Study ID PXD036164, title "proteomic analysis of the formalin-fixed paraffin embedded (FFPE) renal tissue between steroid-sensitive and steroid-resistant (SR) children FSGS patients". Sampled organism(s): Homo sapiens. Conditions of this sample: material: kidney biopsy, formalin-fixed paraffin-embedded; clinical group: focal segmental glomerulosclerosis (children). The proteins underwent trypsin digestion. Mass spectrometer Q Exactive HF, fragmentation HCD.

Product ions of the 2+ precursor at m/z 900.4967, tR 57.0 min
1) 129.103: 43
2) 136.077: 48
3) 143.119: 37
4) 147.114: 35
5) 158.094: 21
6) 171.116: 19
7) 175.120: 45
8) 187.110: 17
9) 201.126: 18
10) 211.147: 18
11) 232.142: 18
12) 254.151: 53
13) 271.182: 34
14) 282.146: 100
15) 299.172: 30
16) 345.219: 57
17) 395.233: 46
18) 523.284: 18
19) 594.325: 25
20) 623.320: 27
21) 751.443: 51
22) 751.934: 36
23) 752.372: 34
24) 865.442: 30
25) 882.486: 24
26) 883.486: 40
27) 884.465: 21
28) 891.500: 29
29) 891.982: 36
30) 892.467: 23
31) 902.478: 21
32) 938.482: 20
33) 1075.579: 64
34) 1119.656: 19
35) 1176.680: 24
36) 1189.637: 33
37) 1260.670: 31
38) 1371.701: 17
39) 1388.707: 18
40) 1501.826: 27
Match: unknown